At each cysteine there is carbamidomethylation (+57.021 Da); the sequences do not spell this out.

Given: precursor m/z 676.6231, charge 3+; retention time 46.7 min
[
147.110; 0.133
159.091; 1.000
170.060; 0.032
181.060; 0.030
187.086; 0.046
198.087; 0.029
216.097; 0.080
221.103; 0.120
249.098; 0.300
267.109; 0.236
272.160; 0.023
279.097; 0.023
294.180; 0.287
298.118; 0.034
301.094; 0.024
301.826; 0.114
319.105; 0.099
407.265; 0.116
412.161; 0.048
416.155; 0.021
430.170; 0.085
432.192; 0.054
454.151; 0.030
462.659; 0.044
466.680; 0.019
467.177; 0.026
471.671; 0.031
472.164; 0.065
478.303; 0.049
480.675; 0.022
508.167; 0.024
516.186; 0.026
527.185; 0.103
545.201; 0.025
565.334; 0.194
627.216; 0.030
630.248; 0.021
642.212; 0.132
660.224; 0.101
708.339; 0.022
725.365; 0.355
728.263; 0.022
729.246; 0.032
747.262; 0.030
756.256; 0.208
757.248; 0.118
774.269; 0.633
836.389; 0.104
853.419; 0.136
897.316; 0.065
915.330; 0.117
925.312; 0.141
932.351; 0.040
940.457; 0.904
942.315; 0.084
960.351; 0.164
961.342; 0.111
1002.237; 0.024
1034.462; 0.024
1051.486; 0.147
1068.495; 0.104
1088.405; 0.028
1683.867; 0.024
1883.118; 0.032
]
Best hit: EHYDDNWQSQCSALFK, probability 99%
Mods: only the fixed ones
Formula: C88H122N24O30S
Explained intensity: 83%
Backbone bonds with an ion: 14 of 15
Protein match: Vacuolar protein sorting-associated protein 35 (SMACR_01064, A0A8S8ZM29)
Precursor neutral mass: 2026.847 Da
Residues the ladder does not order: E1-H2
Assignments:
y1: 147.110
immonium W: 159.091
int QS-H2O: 198.087
int QS: 216.097
b2-H2O: 249.098
b2: 267.109
int SAL: 272.160
int YD: 279.097
y2: 294.180
int CSA-H2O: 301.094
int CSA: 319.105
y3: 407.265
b3-H2O: 412.161
int HYD: 416.155
b3: 430.170
int CSAL: 432.192
b7-H2O^2: 471.671
b7-NH3^2: 472.164
y4: 478.303
b7^2: 480.675
int YDDN: 508.167
b4-H2O: 527.185
b4: 545.201
y5: 565.334
b5-H2O: 642.212
b5: 660.224
y6-NH3: 708.339
y6: 725.365
b6-H2O: 756.256
b6-NH3: 757.248
b6: 774.269
y7-NH3: 836.389
y7: 853.419
a7: 932.351
y8: 940.457
b7: 960.351
y9-NH3: 1051.486
y9: 1068.495
b8: 1088.405

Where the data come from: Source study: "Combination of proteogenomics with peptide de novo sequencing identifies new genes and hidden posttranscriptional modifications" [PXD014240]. Taxon: Sordaria macrospora. Experimental condition: strain: R19027 (wild type); genotype: wild type; genome: PRJNA391581; material: mycelium; time: 7 days; medium: BMM liquid medium; method: trypsin digestion, pH 8. Protease for the digest: trypsin.